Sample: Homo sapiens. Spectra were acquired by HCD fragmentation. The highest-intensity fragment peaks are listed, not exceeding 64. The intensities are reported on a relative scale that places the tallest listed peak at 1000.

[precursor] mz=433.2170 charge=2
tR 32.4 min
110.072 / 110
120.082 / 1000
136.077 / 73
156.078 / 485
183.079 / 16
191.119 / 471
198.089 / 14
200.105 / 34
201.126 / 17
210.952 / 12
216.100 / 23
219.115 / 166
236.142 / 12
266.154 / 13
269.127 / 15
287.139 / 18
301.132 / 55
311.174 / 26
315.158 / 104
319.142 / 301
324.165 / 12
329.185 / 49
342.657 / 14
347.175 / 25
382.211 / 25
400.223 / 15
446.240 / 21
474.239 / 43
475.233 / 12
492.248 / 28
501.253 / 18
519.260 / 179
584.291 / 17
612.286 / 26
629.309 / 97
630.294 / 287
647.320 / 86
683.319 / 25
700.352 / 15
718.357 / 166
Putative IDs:
- FAQSLYH, 98%
Modifications: none; Elemental formula: C41H56N10O11; Bonds covered: 5 of 6; Protein: Cadherin-8 (CDH8, P55286); Position in protein: 276-282; Organism: Homo sapiens
Ions assigned: immonium H 110.072, immonium F 120.082, immonium Y 136.077, y1 156.078, a2 191.119, int(QS-H2O) 198.089, int(AQ) 200.105, int(SL) 201.126, int(QS) 216.100, b2 219.115, int(AQS-H2O) 269.127, int(AQS) 287.139, y2-H2O 301.132, int(QSL-H2O) 311.174, y5-H2O^2 315.158, y2 319.142, y5^2 324.165, int(QSL) 329.185, b3 347.175, int(AQSL) 400.223, int(QSLY) 492.248, y4-H2O 501.253, y4 519.260, y5-H2O 629.309, y5-NH3 630.294, y5 647.320, y6-H2O 700.352, y6 718.357